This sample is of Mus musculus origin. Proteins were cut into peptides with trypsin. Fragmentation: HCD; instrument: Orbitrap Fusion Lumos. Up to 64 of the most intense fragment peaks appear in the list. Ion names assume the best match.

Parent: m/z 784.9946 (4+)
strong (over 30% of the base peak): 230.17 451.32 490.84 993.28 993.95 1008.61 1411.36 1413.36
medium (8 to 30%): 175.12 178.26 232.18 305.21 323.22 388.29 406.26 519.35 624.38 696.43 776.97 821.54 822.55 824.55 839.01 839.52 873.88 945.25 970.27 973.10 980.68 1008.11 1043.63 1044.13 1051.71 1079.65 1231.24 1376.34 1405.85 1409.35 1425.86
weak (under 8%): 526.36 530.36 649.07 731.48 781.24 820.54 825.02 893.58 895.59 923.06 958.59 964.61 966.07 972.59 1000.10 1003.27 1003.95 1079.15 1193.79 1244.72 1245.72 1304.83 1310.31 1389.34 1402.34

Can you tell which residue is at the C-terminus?
Lysine, K.

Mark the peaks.
| m/z | ion |
|---|---|
| 451.32 | y1 |
| 980.68 | y3 |
| 490.84 | y3^2 |
| 1051.71 | y4 |
| 526.36 | y4^2 |
| 1193.79 | y6 |
| 406.26 | b1 |
| 519.35 | b2 |
| 1244.72 | b8 |
| 839.01 | b9^2 |
| 923.06 | b11^2 |
| 972.59 | b12^2 |
| 1008.11 | b13^2 |
| 1043.63 | b14^2 |
| 1079.15 | b15^2 |
| 305.21 | intact tag |
| 839.52 | b9^2+i |
| 1044.13 | b14^2+i |
| 1245.72 | b8+i |

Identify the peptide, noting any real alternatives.
[TMTpro]-TIPITREEK[TMTpro]PAVAAAPK[TMTpro]K[TMTpro]
Assignment confidence: high, 99%
Also possible: none

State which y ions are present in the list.
y1, y3, y4 and y6.

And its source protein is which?
Alpha-crystallin B chain (Cryab, P23927), residues 158 to 175.

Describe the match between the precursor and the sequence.
The computed m/z is 784.9945; the error is therefore +0.1 ppm.